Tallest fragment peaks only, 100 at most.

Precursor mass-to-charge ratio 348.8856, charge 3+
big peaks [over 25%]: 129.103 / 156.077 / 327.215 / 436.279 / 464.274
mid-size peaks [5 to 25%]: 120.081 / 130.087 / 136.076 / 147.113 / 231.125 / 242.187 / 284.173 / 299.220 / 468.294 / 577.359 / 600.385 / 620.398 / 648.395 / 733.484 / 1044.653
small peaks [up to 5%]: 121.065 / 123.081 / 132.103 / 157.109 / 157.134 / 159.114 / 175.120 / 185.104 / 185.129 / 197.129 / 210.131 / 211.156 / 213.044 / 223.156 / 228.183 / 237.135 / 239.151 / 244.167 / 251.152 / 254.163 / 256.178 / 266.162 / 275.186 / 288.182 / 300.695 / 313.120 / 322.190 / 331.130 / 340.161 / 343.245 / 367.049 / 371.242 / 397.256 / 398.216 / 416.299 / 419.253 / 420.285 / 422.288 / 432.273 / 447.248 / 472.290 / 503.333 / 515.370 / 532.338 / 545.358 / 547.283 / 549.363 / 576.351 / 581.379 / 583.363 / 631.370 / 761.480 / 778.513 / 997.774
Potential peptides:
1. RVAHLALKH, probability 0.99
Modifications: none | Molecular formula: C47H81N17O10 | Calculated mass: 1043.6352 Da | Share of listed intensity explained: 68% | Cleavages seen: 7 of 8 | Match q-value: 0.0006 | Protein: 26S proteasome non-ATPase regulatory subunit 4 (PSMD4, P55036) | Measured neutral mass: 1043.635 Da
Assignments:
| m/z | ion |
|---|---|
| 156.077 | y1 |
| 157.134 | int(LA-CO) |
| 185.129 | int(LA) |
| 223.156 | int(HL-CO) |
| 228.183 | a2 |
| 239.151 | b2-NH3 |
| 242.187 | int(LK) |
| 251.152 | int(HL) |
| 256.178 | b2 |
| 266.162 | y2-H2O |
| 284.173 | y2 |
| 299.220 | a3 |
| 322.190 | int(AHL) |
| 327.215 | b3 |
| 397.256 | y3 |
| 436.279 | a4 |
| 447.248 | b4-NH3 |
| 464.274 | b4 |
| 468.294 | y4 |
| 549.363 | a5 |
| 577.359 | b5 |
| 581.379 | y5 |
| 620.398 | a6 |
| 631.370 | b6-NH3 |
| 648.395 | b6 |
| 733.484 | a7 |
| 761.480 | b7 |
| 1044.653 | parent |

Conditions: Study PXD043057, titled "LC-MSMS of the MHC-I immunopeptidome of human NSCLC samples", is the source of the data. The sample originates from Homo sapiens. Sample details: material: lung tumor tissue; clinical group: non-small cell lung carcinoma; extract: MHC class I immunoprecipitation (W6/32), eluted peptides. Enzyme: none (no digestion step). Data acquired on orbitrap.